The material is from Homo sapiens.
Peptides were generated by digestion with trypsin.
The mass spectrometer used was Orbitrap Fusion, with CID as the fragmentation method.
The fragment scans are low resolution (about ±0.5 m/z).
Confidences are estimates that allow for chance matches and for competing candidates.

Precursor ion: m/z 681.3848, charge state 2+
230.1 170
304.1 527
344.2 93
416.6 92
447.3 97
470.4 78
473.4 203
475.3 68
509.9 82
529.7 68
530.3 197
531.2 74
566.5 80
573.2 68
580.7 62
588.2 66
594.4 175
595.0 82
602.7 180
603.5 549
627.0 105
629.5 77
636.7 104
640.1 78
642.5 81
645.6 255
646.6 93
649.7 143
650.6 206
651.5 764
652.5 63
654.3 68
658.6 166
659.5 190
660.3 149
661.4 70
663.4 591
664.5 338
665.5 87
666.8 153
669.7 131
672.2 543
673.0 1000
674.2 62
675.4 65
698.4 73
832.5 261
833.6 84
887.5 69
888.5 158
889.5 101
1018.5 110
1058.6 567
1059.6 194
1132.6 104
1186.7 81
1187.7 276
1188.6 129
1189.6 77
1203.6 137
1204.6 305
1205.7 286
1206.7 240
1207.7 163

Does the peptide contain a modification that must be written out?
Yes, record a TMT 6/10/11-plex tag on the N-terminus and a TMT 6/10/11-plex tag on K3.

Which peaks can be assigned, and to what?
304.1 = y2 +ER | 530.3 = y4 +PE | 887.5 = y5 +K[TMT6plex] | 1018.5 = y6 +M | 509.9 = y6^2 | 344.2 = b1 +[TMT6plex]-N | 475.3 = b2 +M | 832.5 = b3 +K[TMT6plex] | 1058.6 = b5 +PE | 1187.7 = b6 +E | 594.4 = b6^2 | 447.3 = a2 | 672.2 = precursor-18^2 | 531.2 = y4+i | 833.6 = b3+i | 1059.6 = b5+i | 1188.6 = b6+i

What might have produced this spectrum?
[TMT6plex]-NMK[TMT6plex]PEER [95%]

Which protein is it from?
RNA-binding protein 27 (RBM27, Q9P2N5), residues 853 to 859.